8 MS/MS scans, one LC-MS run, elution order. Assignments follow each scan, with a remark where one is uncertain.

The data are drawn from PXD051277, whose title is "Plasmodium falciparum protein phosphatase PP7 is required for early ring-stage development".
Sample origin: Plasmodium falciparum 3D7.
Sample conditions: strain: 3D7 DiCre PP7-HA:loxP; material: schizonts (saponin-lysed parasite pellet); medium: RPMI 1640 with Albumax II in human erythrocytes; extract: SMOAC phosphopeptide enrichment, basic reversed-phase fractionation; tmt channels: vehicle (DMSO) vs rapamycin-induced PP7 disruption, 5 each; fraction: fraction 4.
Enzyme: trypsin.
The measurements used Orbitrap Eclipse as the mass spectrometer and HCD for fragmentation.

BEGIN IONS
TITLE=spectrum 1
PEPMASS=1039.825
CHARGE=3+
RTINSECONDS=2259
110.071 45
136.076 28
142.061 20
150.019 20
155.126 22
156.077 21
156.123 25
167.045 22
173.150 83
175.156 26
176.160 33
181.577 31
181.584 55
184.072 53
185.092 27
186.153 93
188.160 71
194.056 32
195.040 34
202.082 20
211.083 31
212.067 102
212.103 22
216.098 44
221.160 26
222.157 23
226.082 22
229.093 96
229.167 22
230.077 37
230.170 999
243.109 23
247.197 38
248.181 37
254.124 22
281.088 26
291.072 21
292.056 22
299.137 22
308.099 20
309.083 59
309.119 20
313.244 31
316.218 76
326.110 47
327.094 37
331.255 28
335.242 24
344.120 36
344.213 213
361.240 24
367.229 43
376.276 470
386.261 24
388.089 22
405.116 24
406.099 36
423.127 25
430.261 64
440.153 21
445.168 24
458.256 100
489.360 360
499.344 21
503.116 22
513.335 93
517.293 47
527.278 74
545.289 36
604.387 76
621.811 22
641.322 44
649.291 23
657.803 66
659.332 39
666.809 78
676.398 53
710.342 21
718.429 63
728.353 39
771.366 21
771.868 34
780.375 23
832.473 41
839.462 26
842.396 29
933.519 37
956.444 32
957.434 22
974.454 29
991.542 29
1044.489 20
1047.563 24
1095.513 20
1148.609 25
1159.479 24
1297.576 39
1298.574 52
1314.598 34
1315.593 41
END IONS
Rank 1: (tmt)-NNSNSNNRSDINQTT(ph)TNTNNDLK(tmt) (30%); alternatively (tmt)-NNSNSNNRSDINQT(ph)TTNTNNDLK(tmt) (25%); alternatively (tmt)-NNSNSNNRS(ph)DINQTTTNTNNDLK(tmt) (20%); alternatively (tmt)-NNSNS(ph)NNRSDINQTTTNTNNDLK(tmt) (20%)
Precursor neutral mass: 3116.453 Da
What each peak is for the first candidate: 230.170 intact tag, 316.218 a1, 344.120 internal-NND, 344.213 b1, 376.276 y1, 430.261 a2, 445.168 internal-TNND, 458.256 b2, 489.360 y2, 517.293 a3, 527.278 b3-18, 545.289 b3, 604.387 y3, 641.322 b4-18, 657.803 b10-18^2, 659.332 b4, 666.809 b10^2, 718.429 y4, 728.353 b5-18, 771.366 b12-18^2, 771.868 b12-18^2 iso1, 780.375 b12^2, 832.473 y5, 842.396 b6-18, 933.519 y6, 956.444 b7-18, 974.454 b7, 1047.563 y7, 1148.609 y8, 1314.598 b10-18, 1315.593 b10-17

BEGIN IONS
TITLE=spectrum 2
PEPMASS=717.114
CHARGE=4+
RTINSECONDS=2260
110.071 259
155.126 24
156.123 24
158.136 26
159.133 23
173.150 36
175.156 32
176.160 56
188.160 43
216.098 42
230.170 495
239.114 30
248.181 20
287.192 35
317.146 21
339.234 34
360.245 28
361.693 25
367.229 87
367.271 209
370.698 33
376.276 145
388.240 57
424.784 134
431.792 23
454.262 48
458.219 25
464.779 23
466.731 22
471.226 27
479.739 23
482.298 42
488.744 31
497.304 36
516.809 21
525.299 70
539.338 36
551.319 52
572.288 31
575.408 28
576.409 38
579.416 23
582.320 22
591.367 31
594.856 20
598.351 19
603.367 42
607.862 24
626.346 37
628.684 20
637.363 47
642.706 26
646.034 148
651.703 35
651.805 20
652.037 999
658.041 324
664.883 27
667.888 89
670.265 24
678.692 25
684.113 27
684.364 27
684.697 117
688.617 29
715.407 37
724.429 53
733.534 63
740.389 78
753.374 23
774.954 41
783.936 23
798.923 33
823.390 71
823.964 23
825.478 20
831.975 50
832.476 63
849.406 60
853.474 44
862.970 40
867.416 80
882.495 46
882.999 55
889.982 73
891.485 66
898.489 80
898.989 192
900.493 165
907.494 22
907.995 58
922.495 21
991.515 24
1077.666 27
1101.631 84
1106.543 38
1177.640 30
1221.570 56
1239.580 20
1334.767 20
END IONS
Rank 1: (tmt)-HSTS(ph)ENHTNTIEQTNEK(tmt)K(tmt) (55%); alternatively (tmt)-HST(ph)SENHTNTIEQTNEK(tmt)K(tmt) (35%); alternatively (tmt)-HSTSENHT(ph)NTIEQTNEK(tmt)K(tmt) (5%)
Precursor neutral mass: 2864.427 Da
What each peak is for the first candidate: 110.071 imm. H, 230.170 intact tag, 317.146 internal-TNT, 339.234 a1, 367.229 b1, 367.271 y2^2, 376.276 y1, 431.792 y3^2, 454.262 b2, 539.338 y5^2, 594.856 y6-17^2, 603.367 y6^2, 667.888 y7^2, 724.429 y8^2, 733.534 y2, 753.374 b5-98, 774.954 y9^2, 831.975 y10^2, 832.476 y10^2 iso1, 867.416 b6-98, 882.495 y11^2, 882.999 y11^2 iso1, 1077.666 y5, 1334.767 y7

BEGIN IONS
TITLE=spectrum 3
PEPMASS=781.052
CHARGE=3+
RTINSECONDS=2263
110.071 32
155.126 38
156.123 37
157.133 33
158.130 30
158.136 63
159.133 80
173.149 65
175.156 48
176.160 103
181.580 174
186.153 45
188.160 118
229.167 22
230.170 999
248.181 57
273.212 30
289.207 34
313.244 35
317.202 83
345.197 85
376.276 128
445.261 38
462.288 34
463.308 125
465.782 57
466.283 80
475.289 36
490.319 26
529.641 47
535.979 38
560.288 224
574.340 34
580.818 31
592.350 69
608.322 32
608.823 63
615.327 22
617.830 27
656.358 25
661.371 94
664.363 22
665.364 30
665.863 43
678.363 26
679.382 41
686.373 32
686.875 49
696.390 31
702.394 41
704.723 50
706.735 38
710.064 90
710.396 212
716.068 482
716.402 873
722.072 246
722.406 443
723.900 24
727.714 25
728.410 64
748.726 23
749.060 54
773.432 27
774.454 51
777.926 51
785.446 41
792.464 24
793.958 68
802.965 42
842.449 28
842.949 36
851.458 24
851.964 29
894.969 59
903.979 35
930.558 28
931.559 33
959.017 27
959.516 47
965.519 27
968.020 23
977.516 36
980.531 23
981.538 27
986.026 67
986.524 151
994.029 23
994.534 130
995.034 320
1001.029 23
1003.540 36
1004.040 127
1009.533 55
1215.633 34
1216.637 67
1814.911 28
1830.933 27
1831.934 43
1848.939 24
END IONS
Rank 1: (tmt)-SQDK(tmt)S(ph)NDRLS(ph)ESK(tmt) (90%)
Chemical formula: C82[13C]12H162N23[15N]3O38P2; Calculated mass: 2340.1332 Da; Precursor neutral mass: 2340.134 Da
What each peak is: 230.170 intact tag, 289.207 a1, 317.202 b1, 376.276 y1, 445.261 b2, 463.308 y2, 465.782 y6-98^2, 560.288 b3, 574.340 y3-18, 592.350 y3, 608.322 b7-98^2, 661.371 y4-98, 686.373 b8-98^2, 686.875 b8-98^2 iso1, 774.454 y5-98, 842.449 y10-98^2, 842.949 y10-98^2 iso1, 930.558 y6-98, 1215.633 b7-98

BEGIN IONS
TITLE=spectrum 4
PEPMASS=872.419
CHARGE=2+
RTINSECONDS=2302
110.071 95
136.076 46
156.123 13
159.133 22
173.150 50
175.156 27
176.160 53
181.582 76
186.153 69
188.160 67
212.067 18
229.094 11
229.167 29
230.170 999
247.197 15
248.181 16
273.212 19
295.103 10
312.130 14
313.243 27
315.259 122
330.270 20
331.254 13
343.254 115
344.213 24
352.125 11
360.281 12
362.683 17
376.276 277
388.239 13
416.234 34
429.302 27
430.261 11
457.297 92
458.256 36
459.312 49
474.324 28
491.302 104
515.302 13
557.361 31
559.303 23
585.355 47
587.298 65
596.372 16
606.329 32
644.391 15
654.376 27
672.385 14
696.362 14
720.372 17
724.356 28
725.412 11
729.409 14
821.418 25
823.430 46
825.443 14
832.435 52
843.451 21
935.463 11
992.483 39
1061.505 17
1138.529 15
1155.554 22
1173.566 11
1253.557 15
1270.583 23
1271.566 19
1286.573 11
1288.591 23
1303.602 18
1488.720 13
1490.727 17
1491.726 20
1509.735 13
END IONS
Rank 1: (tmt)-INQS(ph)GNTNDDK(tmt) (90%); alternatively (tmt)-INQSGNT(ph)NDDK(tmt) (5%)
Chemical formula: C62[13C]8H117N18[15N]2O29P; Calculated mass: 1742.8242 Da; Precursor neutral mass: 1742.823 Da
What each peak is for the first candidate: 230.170 intact tag, 315.259 a1, 343.254 b1, 376.276 y1, 429.302 a2, 457.297 b2, 491.302 y2, 557.361 a3, 585.355 b3, 606.329 y3, 654.376 b4-98, 720.372 y4, 821.418 y5, 823.430 p-98^2, 825.443 b6-98, 935.463 y6, 992.483 y7, 1061.505 y8-98, 1155.554 b9-98, 1270.583 b10-98, 1303.602 y10-98

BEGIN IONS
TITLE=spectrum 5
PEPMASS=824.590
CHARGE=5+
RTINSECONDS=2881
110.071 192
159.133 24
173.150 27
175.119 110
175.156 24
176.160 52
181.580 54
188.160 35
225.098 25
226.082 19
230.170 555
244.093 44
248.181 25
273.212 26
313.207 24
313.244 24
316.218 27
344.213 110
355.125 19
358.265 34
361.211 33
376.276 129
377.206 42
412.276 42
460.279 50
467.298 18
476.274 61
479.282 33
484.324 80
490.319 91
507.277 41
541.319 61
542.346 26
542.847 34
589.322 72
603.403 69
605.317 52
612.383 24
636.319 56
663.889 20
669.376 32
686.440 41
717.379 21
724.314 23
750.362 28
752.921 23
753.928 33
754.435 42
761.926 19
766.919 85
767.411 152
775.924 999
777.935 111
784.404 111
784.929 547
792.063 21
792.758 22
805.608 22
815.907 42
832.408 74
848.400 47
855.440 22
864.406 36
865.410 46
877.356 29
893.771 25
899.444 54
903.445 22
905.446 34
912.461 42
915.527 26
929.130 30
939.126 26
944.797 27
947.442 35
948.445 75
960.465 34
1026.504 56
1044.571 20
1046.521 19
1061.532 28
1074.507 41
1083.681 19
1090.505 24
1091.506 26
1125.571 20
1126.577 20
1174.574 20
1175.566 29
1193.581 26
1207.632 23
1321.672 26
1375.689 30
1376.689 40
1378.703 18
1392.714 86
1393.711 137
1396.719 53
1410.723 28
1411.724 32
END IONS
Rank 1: (tmt)-MVEQDAGNVHSNNRDQNS(ph)NEPM(ox)NENK(tmt)QPIVR (90%)
Chemical formula: C158[13C]8H271N52[15N]2O62PS2; Calculated mass: 4117.9101 Da; Precursor neutral mass: 4117.914 Da
What each peak is: 110.071 imm. H, 175.119 y1, 230.170 intact tag, 361.211 b1, 460.279 b2, 467.298 y4-17, 484.324 y4, 542.346 y7^2, 542.847 y7^2 iso1, 589.322 b3, 605.317 y13^3, 612.383 y5, 663.889 y9^2, 717.379 b4, 832.408 b5, 903.445 b6, 960.465 b7, 1046.521 a8, 1074.507 b8, 1083.681 y7

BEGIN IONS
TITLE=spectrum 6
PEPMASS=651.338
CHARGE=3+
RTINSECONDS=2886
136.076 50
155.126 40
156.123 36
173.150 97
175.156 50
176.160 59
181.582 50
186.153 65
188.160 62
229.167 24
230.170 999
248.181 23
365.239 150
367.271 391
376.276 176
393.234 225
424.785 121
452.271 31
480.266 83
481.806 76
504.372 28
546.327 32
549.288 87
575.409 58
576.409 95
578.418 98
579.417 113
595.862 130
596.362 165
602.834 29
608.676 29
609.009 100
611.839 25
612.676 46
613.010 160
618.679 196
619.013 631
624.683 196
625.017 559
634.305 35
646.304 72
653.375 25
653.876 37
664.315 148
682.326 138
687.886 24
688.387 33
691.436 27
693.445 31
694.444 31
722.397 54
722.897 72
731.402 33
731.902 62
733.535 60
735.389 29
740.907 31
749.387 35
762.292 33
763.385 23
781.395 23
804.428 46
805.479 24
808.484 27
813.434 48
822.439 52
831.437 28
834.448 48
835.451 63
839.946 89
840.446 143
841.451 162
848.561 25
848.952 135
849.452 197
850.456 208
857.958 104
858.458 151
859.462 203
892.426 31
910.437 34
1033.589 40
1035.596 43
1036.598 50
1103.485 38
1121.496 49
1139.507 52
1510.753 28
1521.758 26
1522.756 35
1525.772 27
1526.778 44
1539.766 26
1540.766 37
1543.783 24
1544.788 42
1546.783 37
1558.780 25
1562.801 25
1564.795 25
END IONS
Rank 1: (tmt)-YSS(ph)DVENDK(tmt)K(tmt) (99%)
Chemical formula: C73[13C]12H138N16[15N]3O30P; Calculated mass: 1950.9908 Da; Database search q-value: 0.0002; Precursor neutral mass: 1950.992 Da
What each peak is: 136.076 imm. Y, 230.170 intact tag, 365.239 a1, 367.271 y2^2, 376.276 y1, 393.234 b1, 424.785 y3^2, 452.271 a2, 480.266 b2, 481.806 y4^2, 546.327 y5^2, 549.288 b3-98, 595.862 y6^2, 596.362 y6^2 iso1, 618.679 p-98^3, 653.375 y7^2, 653.876 y7^2 iso1, 664.315 b4-98, 687.886 y8-98^2, 688.387 y8-98^2 iso1, 731.402 y9-98^2, 733.535 y2, 762.292 b4, 763.385 b5-98, 848.561 y3, 892.426 b6-98, 1121.496 b8-98

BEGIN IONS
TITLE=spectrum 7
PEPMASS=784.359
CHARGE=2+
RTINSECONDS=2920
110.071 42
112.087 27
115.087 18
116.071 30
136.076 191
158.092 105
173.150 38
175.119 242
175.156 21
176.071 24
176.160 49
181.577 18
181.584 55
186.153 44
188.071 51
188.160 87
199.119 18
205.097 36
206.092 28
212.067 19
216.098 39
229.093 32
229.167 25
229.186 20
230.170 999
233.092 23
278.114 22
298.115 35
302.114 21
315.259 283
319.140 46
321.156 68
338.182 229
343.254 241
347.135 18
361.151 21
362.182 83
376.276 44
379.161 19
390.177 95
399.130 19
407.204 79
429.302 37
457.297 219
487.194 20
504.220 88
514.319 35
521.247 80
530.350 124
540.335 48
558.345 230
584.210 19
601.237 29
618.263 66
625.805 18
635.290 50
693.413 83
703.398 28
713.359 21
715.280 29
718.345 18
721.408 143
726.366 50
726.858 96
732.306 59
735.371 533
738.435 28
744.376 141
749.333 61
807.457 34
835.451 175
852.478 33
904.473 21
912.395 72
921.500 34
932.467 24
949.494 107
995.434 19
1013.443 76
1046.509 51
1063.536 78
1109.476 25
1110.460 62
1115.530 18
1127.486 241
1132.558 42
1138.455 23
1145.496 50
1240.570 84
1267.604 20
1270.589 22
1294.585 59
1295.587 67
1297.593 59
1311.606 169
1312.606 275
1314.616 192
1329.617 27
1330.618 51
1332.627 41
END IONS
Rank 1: (tmt)-INTYNNNS(ph)YR (99%)
Chemical formula: C61[13C]4H100N18[15N]O24P; Calculated mass: 1566.7031 Da; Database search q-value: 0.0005; Precursor neutral mass: 1566.703 Da
What each peak is: 112.087 imm. R-17, 136.076 imm. Y, 158.092 y1-17, 175.119 y1, 216.098 internal-NT, 229.093 internal-NN, 230.170 intact tag, 278.114 internal-YN, 315.259 a1, 321.156 y2-17, 338.182 y2, 343.254 b1, 361.151 internal-NTY-18, 379.161 internal-NTY, 407.204 y3-98, 429.302 a2, 457.297 b2, 521.247 y4-98, 530.350 a3, 540.335 b3-18, 558.345 b3, 635.290 y5-98, 693.413 a4, 703.398 b4-18, 721.408 b4, 735.371 p-98^2, 749.333 y6-98, 807.457 a5, 835.451 b5, 912.395 y7-98, 921.500 a6, 932.467 b6-17, 949.494 b6, 1013.443 y8-98, 1046.509 b7-17, 1063.536 b7, 1127.486 y9-98, 1132.558 b8-98

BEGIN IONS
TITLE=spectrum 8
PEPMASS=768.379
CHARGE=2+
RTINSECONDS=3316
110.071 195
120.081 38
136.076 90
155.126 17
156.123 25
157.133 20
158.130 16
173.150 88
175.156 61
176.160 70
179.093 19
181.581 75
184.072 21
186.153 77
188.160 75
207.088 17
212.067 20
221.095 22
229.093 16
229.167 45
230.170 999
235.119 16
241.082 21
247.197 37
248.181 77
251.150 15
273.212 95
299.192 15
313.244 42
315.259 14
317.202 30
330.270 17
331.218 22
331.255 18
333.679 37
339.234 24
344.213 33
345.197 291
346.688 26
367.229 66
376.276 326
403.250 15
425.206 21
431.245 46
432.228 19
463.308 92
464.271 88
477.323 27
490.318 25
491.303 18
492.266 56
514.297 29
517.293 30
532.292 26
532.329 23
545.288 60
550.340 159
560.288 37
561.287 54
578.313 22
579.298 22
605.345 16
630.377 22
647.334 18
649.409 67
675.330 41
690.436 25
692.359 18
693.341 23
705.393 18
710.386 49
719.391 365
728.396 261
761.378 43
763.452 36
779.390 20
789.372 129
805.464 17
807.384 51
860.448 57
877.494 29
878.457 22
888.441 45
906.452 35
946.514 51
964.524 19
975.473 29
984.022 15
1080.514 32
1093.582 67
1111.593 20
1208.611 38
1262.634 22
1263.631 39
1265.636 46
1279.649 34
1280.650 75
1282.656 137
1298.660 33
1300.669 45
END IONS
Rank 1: (tmt)-DFS(ph)NNVSSK(tmt) (99%)
Chemical formula: C57[13C]8H105N14[15N]2O24P; Calculated mass: 1534.7434 Da; Precursor neutral mass: 1534.743 Da
What each peak is: 120.081 imm. F, 230.170 intact tag, 317.202 a1, 345.197 b1, 376.276 y1, 463.308 y2, 464.271 a2, 492.266 b2, 532.329 y3-18, 550.340 y3, 561.287 b3-98, 649.409 y4, 675.330 b4-98, 719.391 p-98^2, 763.452 y5, 789.372 b5-98, 877.494 y6, 888.441 b6-98, 946.514 y7-98, 975.473 b7-98, 1093.582 y8-98